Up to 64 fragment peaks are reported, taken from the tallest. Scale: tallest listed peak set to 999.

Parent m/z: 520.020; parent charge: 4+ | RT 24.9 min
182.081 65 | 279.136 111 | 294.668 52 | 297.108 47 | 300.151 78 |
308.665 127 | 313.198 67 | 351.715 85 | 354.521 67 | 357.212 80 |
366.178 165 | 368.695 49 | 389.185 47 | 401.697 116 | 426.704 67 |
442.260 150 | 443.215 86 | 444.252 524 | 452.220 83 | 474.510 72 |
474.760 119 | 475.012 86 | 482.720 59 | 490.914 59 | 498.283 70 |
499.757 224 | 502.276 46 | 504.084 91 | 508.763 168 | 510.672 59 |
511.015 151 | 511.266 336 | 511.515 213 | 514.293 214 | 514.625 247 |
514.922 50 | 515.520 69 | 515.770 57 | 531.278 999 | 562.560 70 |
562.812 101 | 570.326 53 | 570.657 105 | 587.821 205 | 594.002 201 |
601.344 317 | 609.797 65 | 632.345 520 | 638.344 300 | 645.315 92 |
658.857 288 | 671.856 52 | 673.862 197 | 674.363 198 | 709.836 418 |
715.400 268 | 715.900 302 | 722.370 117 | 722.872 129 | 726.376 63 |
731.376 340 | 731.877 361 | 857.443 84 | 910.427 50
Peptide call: IRM[Oxidation]QADATLPVEQRRNY [confident, 99%]
Monoisotopic mass: 2076.0535 Da; Explained intensity: 41%; Bonds covered: 8 of 16; Protein match: Mitochondrial substrate carrier protein (CHLRE_16g672650v5, A0A2K3CVN0); Residues: 107-123; Organism: Chlamydomonas reinhardtii; Precursor neutral mass: 2076.051 Da
Identified fragments: 182.081 is y1; 300.151 is b5-NH3++; 308.665 is b5++; 354.521 is y8+++; 366.178 is b6++; 368.695 is y5++; 401.697 is b7++; 443.215 is b8-H2O++; 452.220 is y3; 499.757 is b9-H2O++; 508.763 is b9++; 515.520 is p-H2O++++; 515.770 is p-H2O++++ isotope; 531.278 is y8++; 587.821 is y9++; 638.344 is y10++; 673.862 is y11++; 674.363 is y11++ isotope; 722.370 is y12-H2O++; 722.872 is y12-H2O++ isotope; 731.376 is y12++; 731.877 is y12++ isotope

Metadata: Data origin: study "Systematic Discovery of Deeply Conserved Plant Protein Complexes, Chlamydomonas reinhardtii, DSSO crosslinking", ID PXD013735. The sample comes from Chlamydomonas reinhardtii. Conditions of this sample: run type: fraction series; strain: UTEX 90; material: whole-cell native extract; treatment: DSSO crosslinking (0.5 mM, 1 hour); extract: size exclusion chromatography fraction of native extract; fraction: SEC fraction 14. The protease here was chymotrypsin. For these measurements the instrument was Orbitrap Fusion Lumos and fragmentation was done by CID.